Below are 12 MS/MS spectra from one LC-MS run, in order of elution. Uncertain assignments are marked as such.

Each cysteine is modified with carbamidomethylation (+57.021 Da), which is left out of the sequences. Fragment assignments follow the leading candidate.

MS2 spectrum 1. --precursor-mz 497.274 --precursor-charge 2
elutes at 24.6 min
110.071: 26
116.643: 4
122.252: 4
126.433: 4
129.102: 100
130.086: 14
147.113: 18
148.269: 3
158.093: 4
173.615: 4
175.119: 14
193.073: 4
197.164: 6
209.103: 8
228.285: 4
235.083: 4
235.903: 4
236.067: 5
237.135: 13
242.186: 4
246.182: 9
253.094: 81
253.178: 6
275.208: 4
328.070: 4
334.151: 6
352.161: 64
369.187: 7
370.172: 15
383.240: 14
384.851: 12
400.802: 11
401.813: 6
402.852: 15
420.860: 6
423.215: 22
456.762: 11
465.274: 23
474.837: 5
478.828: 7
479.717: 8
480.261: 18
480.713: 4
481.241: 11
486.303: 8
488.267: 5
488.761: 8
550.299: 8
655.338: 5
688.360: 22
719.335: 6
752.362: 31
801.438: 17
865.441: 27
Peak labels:
ion	m/z
y1-H2O	129.102
y7	752.362
y8	865.441
precursor-CH4SO++	465.274
y7-CH4SO	688.360
y1	147.113
y1-NH3	130.086
precursor-NH3++	488.761
y5	550.299
y5-CH4SO	486.303
b7	719.335
b7-CH4SO	655.338
precursor-H2O++	488.267
y2	275.208
b2	242.186
Shortlist:
1. KLSDM[+15.9949]GAKK, moderate

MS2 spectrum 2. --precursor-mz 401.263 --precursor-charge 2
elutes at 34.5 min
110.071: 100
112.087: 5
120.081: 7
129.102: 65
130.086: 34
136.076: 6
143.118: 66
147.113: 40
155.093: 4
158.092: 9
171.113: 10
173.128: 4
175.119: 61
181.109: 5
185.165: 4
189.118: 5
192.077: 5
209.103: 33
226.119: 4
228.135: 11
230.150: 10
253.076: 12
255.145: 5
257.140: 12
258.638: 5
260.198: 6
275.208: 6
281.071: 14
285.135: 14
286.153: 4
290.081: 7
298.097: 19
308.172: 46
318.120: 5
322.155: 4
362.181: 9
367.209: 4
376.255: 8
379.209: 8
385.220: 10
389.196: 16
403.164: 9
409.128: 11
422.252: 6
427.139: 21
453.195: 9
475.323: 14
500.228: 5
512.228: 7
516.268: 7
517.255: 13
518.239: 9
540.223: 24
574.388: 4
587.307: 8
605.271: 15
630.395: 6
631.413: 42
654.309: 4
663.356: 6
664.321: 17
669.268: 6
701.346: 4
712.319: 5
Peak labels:
ion	m/z
a2	143.118
y1-H2O	129.102
y6	631.413
y1	147.113
y1-NH3	130.086
y4	475.323
b3	228.135
b2	171.113
y3	376.255
y2	275.208
y5	574.388
Shortlist:
1. GIGVVTKK, strong
Likely co-fragmented peptide: VNAHFGR/2 at m/z 400.71, with y1 175.119, y3 379.209, y4 516.268, y5 587.307, y6 701.346

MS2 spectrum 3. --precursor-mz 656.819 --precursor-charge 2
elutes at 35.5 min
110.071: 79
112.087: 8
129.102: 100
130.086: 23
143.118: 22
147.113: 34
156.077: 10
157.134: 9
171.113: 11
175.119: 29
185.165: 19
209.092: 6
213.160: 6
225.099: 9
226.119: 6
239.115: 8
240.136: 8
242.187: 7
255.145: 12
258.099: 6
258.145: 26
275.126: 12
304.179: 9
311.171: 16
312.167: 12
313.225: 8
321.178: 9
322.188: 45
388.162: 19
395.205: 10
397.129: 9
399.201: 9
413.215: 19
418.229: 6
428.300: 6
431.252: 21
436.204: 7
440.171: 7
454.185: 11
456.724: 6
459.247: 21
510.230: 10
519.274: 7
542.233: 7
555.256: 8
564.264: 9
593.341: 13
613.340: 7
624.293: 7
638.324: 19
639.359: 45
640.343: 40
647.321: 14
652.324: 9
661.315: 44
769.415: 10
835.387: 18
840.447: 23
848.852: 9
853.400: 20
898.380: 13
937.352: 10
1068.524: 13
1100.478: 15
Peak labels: -
Shortlist: unknown

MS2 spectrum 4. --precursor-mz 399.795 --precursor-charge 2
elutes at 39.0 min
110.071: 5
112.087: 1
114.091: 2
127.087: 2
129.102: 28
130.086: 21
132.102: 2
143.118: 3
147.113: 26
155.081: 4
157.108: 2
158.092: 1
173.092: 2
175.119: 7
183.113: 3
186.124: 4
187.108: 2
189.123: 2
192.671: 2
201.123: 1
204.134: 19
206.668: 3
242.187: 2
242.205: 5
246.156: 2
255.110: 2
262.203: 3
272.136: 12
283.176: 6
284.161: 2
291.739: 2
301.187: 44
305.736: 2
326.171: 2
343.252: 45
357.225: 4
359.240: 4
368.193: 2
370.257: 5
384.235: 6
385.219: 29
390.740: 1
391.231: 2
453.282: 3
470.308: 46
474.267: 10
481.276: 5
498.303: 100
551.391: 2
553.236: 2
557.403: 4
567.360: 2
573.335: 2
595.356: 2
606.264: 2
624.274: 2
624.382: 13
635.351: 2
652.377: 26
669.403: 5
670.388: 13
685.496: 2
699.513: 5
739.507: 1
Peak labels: -
Shortlist: unidentified
Several fragments fit a peptide of similar m/z: RDILPGK/2 at m/z 399.75, with y1 147.113, y2 204.134, b2 272.136, y3 301.187, b3 385.219, b4 498.303, b5 595.356, b6 652.377

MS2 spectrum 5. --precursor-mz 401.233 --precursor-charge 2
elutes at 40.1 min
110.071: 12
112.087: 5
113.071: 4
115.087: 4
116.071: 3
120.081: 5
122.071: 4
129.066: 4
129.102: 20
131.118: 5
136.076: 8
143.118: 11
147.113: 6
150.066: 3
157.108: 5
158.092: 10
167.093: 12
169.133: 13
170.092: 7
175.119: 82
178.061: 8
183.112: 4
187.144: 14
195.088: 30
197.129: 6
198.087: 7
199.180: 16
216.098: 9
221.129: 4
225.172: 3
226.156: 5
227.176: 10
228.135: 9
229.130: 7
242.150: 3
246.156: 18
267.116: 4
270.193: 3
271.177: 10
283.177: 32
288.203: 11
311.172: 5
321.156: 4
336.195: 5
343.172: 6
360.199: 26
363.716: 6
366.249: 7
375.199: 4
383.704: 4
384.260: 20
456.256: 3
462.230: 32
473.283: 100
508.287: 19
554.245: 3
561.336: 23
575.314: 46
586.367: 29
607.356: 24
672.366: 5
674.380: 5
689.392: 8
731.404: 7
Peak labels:
ion	m/z
y4	473.283
y1	175.119
y5	586.367
y3	360.199
y2	246.156
y1-NH3	158.092
b3	216.098
b3-H2O	198.087
y2-NH3	229.130
y7-H2O++	363.716
y3-NH3	343.172
R-NH3 immonium	112.087
y1-H2O	157.108
b4-H2O	311.172
y4-NH3	456.256
Shortlist:
1. GGTIINAR, strong

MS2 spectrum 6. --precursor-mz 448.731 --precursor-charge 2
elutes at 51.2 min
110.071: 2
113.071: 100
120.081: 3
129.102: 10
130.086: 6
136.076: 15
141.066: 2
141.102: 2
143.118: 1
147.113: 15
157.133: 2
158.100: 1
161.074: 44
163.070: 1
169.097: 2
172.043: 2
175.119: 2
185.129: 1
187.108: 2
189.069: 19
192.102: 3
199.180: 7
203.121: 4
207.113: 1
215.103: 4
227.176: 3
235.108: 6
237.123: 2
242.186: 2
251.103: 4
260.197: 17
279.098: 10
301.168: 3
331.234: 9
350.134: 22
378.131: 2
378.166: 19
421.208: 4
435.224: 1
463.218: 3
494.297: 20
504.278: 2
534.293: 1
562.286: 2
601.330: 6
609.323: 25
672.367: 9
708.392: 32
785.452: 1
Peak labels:
ion	m/z
a2	161.074
y6	708.392
y5	609.323
internal DYA	350.134
y4	494.297
b2	189.069
internal VDY	378.166
y2	260.197
Y immonium	136.076
y1	147.113
y1-H2O	129.102
internal DY	279.098
y3	331.234
y1-NH3	130.086
internal YA	235.108
internal VD	215.103
internal DY-CO	251.103
internal DYAI	463.218
internal VD-CO	187.108
internal AI-CO	157.133
y2-H2O	242.186
internal AI	185.129
internal YA-CO	207.113
Shortlist:
1. GMVDYAIK, very strong

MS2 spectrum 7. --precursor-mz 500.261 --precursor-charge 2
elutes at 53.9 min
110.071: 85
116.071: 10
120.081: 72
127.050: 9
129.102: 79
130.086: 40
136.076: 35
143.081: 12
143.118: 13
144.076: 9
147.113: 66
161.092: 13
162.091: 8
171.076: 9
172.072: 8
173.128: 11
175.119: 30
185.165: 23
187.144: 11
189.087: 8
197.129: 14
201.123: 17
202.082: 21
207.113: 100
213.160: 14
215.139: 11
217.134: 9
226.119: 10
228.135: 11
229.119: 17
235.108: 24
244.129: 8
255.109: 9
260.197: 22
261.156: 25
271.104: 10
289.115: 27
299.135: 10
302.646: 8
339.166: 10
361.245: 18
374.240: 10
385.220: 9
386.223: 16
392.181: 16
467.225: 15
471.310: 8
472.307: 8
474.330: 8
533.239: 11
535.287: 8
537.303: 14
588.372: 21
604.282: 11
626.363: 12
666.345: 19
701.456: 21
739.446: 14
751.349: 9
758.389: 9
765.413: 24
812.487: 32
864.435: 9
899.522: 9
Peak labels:
ion	m/z
a2	207.113
y1-H2O	129.102
F immonium	120.081
y1	147.113
y1-NH3	130.086
Y immonium	136.076
y2	261.156
b2	235.108
y6	765.413
y5	666.345
internal VEY	392.181
y4	537.303
y3	374.240
y2-NH3	244.129
Shortlist:
1. SFVEYINK, strong

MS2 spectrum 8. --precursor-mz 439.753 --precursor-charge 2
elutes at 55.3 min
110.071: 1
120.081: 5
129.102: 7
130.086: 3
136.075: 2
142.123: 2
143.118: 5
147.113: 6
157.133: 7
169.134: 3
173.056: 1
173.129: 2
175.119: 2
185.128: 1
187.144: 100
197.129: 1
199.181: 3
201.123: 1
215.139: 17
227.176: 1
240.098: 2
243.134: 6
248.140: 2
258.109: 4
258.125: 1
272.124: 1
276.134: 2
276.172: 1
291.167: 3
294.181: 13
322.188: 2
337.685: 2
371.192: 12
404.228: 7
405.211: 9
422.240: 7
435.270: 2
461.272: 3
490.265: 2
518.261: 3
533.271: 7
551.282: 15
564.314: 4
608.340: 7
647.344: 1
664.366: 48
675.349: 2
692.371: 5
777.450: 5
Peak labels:
ion	m/z
a2	187.144
y5	664.366
b2	215.139
y4	551.282
y2	294.181
internal LEQ	371.192
y3-NH3	405.211
y1-H2O	129.102
y3-H2O	404.228
y3	422.240
y4-H2O	533.271
internal LE	243.134
y1	147.113
F immonium	120.081
y6	777.450
internal EQ	258.109
internal LL-CO	199.181
y1-NH3	130.086
internal LEQF	518.261
internal QF-CO	248.140
internal EQ-H2O	240.098
internal QF	276.134
internal LL	227.176
y2-H2O	276.172
y5-NH3	647.344
b2-H2O	197.129
Shortlist:
1. TLLEQFK, very strong

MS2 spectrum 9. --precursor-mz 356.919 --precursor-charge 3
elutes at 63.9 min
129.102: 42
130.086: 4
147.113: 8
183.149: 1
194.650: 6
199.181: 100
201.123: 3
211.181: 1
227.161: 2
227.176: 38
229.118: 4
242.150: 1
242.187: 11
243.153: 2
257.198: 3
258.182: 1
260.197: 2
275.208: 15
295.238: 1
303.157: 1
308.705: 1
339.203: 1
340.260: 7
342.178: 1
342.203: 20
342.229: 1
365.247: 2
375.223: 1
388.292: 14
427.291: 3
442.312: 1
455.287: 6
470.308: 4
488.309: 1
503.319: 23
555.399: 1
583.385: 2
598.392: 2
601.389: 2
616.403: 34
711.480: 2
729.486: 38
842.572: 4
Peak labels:
ion	m/z
a2	199.181
y1-H2O	129.102
y6	729.486
b2	227.176
y5	616.403
y4	503.319
internal LID	342.203
y2	275.208
y3	388.292
internal LK	242.187
y1	147.113
b3	340.260
internal ILID	455.287
y3++	194.650
y1-NH3	130.086
internal ID	229.118
y7	842.572
internal ID-CO	201.123
y2-H2O	257.198
y6-H2O	711.480
y5-H2O	598.392
y6++	365.247
y2-NH3	258.182
y5++	308.705
Shortlist:
1. LLILIDLKK, very strong

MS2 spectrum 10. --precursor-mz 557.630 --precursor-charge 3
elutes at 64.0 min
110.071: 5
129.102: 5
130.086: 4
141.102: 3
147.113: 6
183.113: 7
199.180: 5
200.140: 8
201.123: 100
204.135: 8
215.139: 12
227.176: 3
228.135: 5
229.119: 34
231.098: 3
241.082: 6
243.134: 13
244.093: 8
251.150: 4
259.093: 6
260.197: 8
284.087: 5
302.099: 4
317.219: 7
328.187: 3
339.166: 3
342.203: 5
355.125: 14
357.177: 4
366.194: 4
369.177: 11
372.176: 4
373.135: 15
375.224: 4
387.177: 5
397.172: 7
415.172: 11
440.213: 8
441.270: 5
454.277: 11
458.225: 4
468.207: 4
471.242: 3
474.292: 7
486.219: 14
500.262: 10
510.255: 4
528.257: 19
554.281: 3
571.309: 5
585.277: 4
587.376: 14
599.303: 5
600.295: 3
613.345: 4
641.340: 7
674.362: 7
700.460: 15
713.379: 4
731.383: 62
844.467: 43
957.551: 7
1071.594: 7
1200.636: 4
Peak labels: -
Shortlist: unidentified

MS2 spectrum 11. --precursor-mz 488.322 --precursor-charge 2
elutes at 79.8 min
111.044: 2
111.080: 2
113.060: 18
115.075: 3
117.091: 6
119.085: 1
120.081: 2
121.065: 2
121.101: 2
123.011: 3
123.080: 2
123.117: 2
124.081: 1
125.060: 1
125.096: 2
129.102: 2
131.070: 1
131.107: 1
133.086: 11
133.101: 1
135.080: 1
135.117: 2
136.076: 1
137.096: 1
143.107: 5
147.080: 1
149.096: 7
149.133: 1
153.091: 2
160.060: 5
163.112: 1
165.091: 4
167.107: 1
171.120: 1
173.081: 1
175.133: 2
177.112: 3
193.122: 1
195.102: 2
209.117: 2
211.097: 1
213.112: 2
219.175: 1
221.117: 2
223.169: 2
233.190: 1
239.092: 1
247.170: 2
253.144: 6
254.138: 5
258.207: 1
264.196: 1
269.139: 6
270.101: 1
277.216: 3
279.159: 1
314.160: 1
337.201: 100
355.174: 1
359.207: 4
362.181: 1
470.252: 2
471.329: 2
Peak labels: -
Shortlist: unknown

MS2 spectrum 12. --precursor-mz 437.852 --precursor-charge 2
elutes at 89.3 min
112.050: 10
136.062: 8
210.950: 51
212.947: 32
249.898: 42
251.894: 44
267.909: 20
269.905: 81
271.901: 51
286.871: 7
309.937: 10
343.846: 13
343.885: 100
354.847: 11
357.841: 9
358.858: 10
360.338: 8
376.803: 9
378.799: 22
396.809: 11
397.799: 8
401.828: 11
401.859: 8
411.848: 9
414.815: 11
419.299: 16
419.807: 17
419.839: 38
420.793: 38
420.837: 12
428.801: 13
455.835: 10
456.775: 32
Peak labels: -
Shortlist: not identified

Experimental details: The enzyme used for digestion was trypsin. MS2 spectra: HCD, acquired on Orbitrap Exploris 480.